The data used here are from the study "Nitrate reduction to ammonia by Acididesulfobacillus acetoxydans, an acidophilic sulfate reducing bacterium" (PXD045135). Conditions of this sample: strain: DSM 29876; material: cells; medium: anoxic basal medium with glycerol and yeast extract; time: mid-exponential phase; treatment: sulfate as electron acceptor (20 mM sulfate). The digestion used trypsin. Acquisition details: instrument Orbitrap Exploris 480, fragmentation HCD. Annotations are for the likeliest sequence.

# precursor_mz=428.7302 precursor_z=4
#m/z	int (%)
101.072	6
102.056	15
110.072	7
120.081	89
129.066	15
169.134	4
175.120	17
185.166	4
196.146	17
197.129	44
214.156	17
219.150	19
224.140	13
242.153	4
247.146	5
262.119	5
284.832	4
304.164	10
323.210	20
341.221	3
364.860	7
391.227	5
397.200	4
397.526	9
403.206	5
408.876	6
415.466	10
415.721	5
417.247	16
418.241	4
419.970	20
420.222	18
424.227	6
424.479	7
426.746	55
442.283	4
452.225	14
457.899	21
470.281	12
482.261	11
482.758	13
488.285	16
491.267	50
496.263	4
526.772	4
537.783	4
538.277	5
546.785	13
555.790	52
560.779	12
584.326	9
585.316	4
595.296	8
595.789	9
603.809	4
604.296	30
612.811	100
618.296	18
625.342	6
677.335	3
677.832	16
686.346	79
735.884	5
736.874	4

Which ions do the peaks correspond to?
{"175.120": "y1+", "304.164": "y2+", "417.247": "y3+", "625.342": "y5+", "391.227": "y6++", "426.746": "y7++", "284.832": "y7+++", "491.267": "y8++", "555.790": "y9++", "686.346": "y11++", "457.899": "y11+++", "735.884": "y12++", "242.153": "b2+", "341.221": "b3+", "488.285": "b4+", "612.811": "b10++", "408.876": "b10+++", "482.261": "y8-H2O++", "482.758": "y8-NH3++", "546.785": "y9-H2O++", "677.335": "y11-H2O++", "677.832": "y11-NH3++", "224.140": "b2-H2O+", "323.210": "b3-H2O+", "470.281": "b4-H2O+", "584.326": "b5-H2O+", "585.316": "b5-NH3+", "603.809": "b10-H2O++", "604.296": "b10-NH3++", "101.072": "a1+", "214.156": "a2+", "424.227": "parent-H2O++++", "424.479": "parent-NH3++++", "219.150": "internal-VF-CO", "247.146": "internal-VF", "262.119": "internal-FN", "102.056": "immonium E", "110.072": "immonium H", "120.081": "immonium F"}

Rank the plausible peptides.
QIVFNEEARHALER
Posterior probability: 99%

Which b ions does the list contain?
b2, b3, b4 and b10.

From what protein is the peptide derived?
Chaperonin GroEL (groEL, A0A8S0XW11), residues 4 to 17.

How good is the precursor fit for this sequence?
Calc. m/z 428.7273, error +6.7 ppm.